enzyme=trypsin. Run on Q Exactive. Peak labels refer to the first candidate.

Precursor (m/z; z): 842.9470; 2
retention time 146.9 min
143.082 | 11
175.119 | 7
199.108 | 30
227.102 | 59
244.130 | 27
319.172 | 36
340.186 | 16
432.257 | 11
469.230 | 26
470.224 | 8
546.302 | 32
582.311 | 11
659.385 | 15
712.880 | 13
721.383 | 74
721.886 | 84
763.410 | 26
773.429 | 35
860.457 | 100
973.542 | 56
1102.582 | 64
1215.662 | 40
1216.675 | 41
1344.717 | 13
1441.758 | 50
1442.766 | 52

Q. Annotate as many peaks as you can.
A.
  143.082 b2
  175.119 y1
  199.108 int. TP
  227.102 int. PE
  244.130 b3
  319.172 y3
  340.186 int. PEL
  432.257 y4
  469.230 int. PELE
  470.224 b5
  546.302 y5
  582.311 int. PELEL
  659.385 y6
  712.880 y13-NH3(2+)
  721.383 y13(2+)
  721.886 y13(2+)+i
  773.429 y7
  860.457 y8
  973.542 y9
  1102.582 y10
  1215.662 y11
  1216.675 y11+i
  1344.717 y12
  1441.758 y13
  1442.766 y13+i

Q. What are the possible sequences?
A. AATPELELSNLNIGSR
Assignment confidence: firm, 99%
Other contenders: nothing close

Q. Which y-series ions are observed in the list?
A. y1, y3, y4, y5, y6, y7, y8, y9, y10, y11, y12 and y13.

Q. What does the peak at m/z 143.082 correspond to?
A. You are looking at b2 at m/z 143.082, which corresponds to the first 2 residues (AA), charge 1+.

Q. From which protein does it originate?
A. phosphoenolpyruvate carboxylase (PEPC2, W8VLS4, Thalassiosira pseudonana), residues 838 to 853 (not unique: other genes encoding it, 1).